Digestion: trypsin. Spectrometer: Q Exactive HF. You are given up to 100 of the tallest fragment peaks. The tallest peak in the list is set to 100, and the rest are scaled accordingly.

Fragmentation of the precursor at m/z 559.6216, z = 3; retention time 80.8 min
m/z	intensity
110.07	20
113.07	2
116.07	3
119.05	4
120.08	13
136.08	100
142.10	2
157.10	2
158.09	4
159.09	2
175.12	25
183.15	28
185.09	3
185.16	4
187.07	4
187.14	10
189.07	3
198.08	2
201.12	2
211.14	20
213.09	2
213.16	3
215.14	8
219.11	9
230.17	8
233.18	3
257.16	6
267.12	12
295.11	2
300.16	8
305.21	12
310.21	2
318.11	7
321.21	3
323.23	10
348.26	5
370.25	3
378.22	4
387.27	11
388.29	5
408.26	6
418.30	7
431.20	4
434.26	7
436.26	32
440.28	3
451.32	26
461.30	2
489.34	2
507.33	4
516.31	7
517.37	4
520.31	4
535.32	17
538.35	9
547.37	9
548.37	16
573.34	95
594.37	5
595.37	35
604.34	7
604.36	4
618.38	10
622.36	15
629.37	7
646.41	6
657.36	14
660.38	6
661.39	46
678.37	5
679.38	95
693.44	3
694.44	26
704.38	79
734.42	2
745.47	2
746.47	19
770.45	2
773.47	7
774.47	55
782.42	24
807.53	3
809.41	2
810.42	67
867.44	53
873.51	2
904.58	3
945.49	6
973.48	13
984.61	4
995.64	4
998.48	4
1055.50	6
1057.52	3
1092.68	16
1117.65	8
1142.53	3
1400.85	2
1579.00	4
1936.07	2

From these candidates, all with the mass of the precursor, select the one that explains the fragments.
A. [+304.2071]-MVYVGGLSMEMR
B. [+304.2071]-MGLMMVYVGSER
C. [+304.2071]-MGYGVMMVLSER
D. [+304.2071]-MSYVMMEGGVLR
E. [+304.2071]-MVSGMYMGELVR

Option: E; peptide: [+304.2071]-MVSGMYMGELVR. The counts of b and y ions that match are 4 for A, 3 for B, 2 for C, 3 for D and 15 for E.

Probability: 99%
Fragment annotation:
- imm(Y), 136.08
- y1-NH3, 158.09
- y1, 175.12
- internal-LV-CO, 185.16
- internal-GE, 187.07
- internal-GM, 189.07
- internal-LV, 213.16
- y2-NH3, 257.16
- internal-MY-CO, 267.12
- internal-MY, 295.11
- internal-GEL, 300.16
- cleaved tag, 305.21
- internal-MGE, 318.11
- y3-NH3, 370.25
- y3, 387.27
- a1, 408.26
- internal-MGEL, 431.20
- b1, 436.26
- a2, 507.33
- y4, 516.31
- b2, 535.32
- y5, 573.34
- b3-H2O, 604.34
- b3, 622.36
- b4, 679.38
- y6, 704.38
- a5, 782.42
- b5, 810.42
- y7, 867.44
- a6, 945.49
- b6, 973.48
- y8, 998.48
- y9, 1055.50
- y10, 1142.53